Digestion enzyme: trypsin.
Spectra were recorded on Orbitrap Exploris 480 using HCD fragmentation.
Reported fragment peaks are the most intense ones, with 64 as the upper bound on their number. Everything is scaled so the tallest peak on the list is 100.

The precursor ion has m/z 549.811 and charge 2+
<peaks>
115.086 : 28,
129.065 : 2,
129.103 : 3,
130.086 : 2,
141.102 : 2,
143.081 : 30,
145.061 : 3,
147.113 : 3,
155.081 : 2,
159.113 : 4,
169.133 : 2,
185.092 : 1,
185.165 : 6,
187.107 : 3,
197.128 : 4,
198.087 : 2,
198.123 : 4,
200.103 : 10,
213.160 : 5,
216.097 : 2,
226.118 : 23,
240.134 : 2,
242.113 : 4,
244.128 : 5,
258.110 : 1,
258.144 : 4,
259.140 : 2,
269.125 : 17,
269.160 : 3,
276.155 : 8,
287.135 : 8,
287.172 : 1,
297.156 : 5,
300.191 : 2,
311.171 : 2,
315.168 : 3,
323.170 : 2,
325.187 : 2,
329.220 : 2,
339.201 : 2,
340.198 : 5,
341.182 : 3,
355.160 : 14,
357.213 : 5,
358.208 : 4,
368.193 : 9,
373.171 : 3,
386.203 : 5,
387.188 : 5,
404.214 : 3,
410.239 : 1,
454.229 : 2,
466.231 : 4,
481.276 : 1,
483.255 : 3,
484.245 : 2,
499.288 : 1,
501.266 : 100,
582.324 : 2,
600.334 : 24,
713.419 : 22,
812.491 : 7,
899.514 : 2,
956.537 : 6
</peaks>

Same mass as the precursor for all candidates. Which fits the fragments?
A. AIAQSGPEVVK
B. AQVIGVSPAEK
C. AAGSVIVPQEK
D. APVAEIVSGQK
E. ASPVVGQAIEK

Option C: AAGSVIVPQEK. b and y ions matched: 2 for A, 4 for B, 15 for C, 2 for D and 2 for E.

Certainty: very strong
Matched peaks: 147.11 is y1 | 276.16 is y2 | 404.21 is y3 | 501.27 is y4 | 600.33 is y5 | 713.42 is y6 | 357.21 is y6^2+ | 812.49 is y7 | 899.51 is y8 | 956.54 is y9 | 143.08 is b2 | 200.10 is b3 | 287.14 is b4 | 386.20 is b5 | 499.29 is b6 | 129.10 is y1-H2O | 130.09 is y1-NH3 | 258.14 is y2-H2O | 387.19 is y3-NH3 | 483.26 is y4-H2O | 582.32 is y5-H2O | 269.13 is b4-H2O | 368.19 is b5-H2O | 481.28 is b6-H2O | 115.09 is a2 | 259.14 is a4 | 358.21 is a5 | 129.07 is internal AG | 145.06 is internal GS | 159.11 is internal SV-CO | 169.13 is internal VP-CO | 185.17 is internal VI-CO | 187.11 is internal SV | 197.13 is internal VP | 198.09 is internal AGS-H2O | 198.12 is internal PQ-CO | 213.16 is internal VI | 216.10 is internal AGS | 226.12 is internal PQ | 244.13 is internal GSV | 258.11 is internal QE | 300.19 is internal SVI | 315.17 is internal AGSV | 325.19 is internal VPQ | 355.16 is internal PQE | 454.23 is internal VPQE